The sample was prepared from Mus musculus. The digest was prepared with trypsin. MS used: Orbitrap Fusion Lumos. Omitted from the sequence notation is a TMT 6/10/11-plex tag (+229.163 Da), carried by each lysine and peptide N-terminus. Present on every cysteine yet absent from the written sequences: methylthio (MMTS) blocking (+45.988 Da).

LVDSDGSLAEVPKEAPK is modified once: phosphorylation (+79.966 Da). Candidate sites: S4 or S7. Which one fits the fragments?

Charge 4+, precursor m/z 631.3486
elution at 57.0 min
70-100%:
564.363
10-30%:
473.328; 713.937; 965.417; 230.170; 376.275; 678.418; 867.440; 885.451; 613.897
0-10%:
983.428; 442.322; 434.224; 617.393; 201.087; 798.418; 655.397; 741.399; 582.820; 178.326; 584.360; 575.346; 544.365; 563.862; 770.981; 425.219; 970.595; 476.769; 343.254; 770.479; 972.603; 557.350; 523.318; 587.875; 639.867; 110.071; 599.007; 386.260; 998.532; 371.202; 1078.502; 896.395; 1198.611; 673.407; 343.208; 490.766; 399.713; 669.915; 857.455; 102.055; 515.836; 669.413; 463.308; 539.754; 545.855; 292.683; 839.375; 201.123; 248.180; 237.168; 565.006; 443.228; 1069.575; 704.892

The site turns out to be S4: LVDS[Phospho]DGSLAEVPKEAPK. Fits S4, not S7: b5 at 839.375 and b6 at 896.395.

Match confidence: high
Peak identities: 102.06 -> imm. E; 201.09 -> int(AE); 201.12 -> int(SL); 230.17 -> intact tag; 237.17 -> y2++; 343.25 -> b1; 376.28 -> y1; 442.32 -> b2; 473.33 -> y2; 515.84 -> y5++; 544.37 -> y3; 557.35 -> b3; 564.36 -> y6++; 584.36 -> int(PKE); 613.90 -> y7++; 655.40 -> y4-H2O; 669.41 -> y8-H2O++; 669.92 -> y8-H2O++ isotope; 673.41 -> y4; 678.42 -> y8++; 713.94 -> y9++; 741.40 -> b5-H3PO4; 770.48 -> y10++; 770.98 -> y10++ isotope; 798.42 -> b6-H3PO4; 839.38 -> b5; 885.45 -> b7-H3PO4; 896.40 -> b6; 965.42 -> b7-H2O; 983.43 -> b7; 998.53 -> b8-H3PO4; 1069.58 -> b9-H3PO4; 1078.50 -> b8-H2O; 1198.61 -> b10-H3PO4